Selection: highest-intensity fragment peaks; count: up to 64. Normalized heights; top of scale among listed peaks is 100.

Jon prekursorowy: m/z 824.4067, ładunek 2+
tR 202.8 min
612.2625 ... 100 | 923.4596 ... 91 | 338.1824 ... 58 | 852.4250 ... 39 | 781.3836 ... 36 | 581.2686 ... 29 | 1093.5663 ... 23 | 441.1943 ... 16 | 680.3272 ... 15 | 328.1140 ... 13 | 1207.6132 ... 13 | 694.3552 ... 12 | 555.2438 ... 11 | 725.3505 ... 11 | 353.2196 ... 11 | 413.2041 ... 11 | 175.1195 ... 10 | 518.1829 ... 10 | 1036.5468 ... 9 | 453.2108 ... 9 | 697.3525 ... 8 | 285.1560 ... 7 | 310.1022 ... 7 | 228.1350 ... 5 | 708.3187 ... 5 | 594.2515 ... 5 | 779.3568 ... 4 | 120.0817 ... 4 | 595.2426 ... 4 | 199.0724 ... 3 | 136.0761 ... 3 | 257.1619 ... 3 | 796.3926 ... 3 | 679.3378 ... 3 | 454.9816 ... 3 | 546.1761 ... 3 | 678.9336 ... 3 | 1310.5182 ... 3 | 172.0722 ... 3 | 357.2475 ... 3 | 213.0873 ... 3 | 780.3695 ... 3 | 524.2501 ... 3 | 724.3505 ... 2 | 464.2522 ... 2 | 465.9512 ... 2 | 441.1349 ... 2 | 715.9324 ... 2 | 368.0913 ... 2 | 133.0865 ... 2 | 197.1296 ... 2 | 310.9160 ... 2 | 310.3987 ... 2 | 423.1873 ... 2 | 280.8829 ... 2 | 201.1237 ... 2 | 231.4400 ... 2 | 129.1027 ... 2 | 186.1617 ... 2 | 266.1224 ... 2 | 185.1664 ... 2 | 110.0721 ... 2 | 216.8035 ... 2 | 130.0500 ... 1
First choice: (pyro)-QSELNGIAASLGADYR
Confidence in the match: very strong
Modifications: cyclisation to pyroglutamate on the N-terminus | Calculated mass: 1646.7900 Da | Bond coverage: 14 of 15 | Stretches of unproven order: Q1-S2
Explained peaks: 175.1195 = y1; 338.1824 = y2; 453.2108 = y3; 524.2501 = y4; 581.2686 = y5; 694.3552 = y6; 781.3836 = y7; 852.4250 = y8; 923.4596 = y9; 1036.5468 = y10; 1093.5663 = y11; 1207.6132 = y12; 199.0724 = b2; 328.1140 = b3; 441.1943 = b4; 555.2438 = b5; 612.2625 = b6; 725.3505 = b7; 796.3926 = b8; 310.1022 = b3-18; 423.1873 = b4-18; 594.2515 = b6-18; 595.2426 = b6-17; 708.3187 = b7-17; 779.3568 = b8-17; 413.2041 = a4; 697.3525 = a7; 172.0722 = NG internal; 201.1237 = SL internal; 228.1350 = LN internal; 285.1560 = LNG internal; 136.0761 = Imm-Y

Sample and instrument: This sample is of Homo sapiens origin. The sample: strain: HEK293T; material: cells; method: Q Exactive, data-dependent MS/MS. Cleavage enzyme: trypsin. Method used for fragmentation: HCD.